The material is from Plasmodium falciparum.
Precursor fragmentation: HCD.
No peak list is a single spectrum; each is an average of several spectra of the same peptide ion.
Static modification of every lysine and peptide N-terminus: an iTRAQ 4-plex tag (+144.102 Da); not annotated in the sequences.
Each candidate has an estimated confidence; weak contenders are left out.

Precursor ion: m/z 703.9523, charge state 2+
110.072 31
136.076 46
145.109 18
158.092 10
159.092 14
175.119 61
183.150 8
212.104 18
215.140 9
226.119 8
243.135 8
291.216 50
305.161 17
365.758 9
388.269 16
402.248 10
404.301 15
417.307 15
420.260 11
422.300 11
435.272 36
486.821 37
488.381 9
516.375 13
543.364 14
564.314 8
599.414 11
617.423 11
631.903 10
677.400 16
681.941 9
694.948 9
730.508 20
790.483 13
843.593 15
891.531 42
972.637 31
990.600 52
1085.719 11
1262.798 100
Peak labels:
175.119	y1
435.272	y3
564.314	y4
677.400	y5
790.483	y6
891.531	y7
990.600	y8
417.307	b1
516.375	b2
617.423	b3
730.508	b4
365.758	b4++
843.593	b5
422.300	b5++
972.637	b6
486.821	b6++
1085.719	b7
543.364	b7++
158.092	y1-NH3
305.161	y2-NH3
599.414	b3-H2O
488.381	a2
694.948	parent-H2O++
215.140	internal-TI
243.135	internal-LE
145.109	tag ion
Possible peptides:
1) KVTILELFR | secure
Molecular formula: C61[13C]6H115N15[15N]2O15
Calculated monoisotopic mass: 1405.8901 Da
Cleavages seen: 8 of 8